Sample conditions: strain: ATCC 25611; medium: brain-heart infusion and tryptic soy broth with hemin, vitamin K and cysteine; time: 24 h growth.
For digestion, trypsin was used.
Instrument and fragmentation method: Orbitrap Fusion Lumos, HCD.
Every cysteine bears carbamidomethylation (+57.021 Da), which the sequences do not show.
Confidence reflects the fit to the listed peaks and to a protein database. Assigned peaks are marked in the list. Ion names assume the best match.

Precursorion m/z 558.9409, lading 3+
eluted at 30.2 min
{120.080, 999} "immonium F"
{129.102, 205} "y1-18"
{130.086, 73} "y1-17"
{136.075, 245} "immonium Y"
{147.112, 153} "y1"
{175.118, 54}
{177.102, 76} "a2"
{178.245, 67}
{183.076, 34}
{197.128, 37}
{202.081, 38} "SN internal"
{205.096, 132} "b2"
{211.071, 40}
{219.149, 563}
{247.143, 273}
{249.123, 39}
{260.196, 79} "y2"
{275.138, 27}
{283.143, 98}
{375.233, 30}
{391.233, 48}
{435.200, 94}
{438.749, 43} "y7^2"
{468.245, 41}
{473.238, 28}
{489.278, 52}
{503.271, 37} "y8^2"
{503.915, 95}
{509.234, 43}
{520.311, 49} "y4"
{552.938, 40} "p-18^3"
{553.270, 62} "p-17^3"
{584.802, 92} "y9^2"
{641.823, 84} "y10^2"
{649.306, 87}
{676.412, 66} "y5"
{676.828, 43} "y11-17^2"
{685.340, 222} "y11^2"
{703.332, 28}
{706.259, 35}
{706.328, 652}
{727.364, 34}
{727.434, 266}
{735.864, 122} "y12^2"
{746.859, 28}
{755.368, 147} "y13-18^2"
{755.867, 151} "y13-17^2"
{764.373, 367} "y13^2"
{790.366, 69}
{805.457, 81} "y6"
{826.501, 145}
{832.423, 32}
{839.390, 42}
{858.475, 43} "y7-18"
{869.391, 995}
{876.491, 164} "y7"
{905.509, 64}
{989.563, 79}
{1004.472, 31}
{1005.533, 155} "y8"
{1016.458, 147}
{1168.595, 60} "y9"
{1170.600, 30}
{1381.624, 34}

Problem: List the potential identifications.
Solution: FGTSNYEAERPYLK, 99%
Probably mixed in: VFYGCNSLR [z=2] - y1 175.118, b2 247.143, y3 375.233, y4 489.278, y5 649.306, y6 706.328, y7 869.391, y8 1016.458